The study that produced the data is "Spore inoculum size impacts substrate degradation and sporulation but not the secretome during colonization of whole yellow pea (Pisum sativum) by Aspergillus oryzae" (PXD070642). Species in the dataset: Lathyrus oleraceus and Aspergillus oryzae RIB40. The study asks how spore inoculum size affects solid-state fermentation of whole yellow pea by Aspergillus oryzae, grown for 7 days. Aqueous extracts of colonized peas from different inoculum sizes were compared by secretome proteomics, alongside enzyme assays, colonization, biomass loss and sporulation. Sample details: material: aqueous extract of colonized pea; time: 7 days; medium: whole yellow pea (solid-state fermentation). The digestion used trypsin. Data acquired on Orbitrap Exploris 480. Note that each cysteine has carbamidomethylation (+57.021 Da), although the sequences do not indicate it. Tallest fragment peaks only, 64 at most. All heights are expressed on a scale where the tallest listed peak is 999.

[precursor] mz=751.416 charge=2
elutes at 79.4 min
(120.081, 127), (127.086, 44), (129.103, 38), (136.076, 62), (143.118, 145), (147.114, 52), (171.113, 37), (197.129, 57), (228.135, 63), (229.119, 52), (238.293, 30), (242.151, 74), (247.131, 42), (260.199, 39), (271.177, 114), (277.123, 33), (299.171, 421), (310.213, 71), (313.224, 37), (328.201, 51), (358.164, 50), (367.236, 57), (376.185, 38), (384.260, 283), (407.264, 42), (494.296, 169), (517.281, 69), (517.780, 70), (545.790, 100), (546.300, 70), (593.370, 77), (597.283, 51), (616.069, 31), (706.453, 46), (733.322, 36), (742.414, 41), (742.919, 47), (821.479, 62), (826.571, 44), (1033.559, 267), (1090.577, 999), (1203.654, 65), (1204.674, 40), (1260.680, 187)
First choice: AGIGIGPDDLVSFIK
Confidence: high, 99%
Matched intensity: 75%; Bond coverage: 11 of 14; Peptide ends: one end was not made by the enzyme
Fragment ions: 1090.577 y10, 299.171 b4, 1033.559 y9, 1260.680 y12, 494.296 y4, 143.118 int(GI-CO), 120.081 F immonium, 271.177 a4, 545.790 y10++, 593.370 y5, 242.151 b3, 517.780 y9++ isotope, 517.281 y9++, 1203.654 y11, 228.135 int(GIG), 821.479 y7, 147.114 y1, 229.119 int(DL), 742.919 precursor-H2O++ isotope, 706.453 y6, 407.264 y3, 742.414 precursor-H2O++, 260.199 y2, 129.103 y1-H2O, 171.113 int(GI)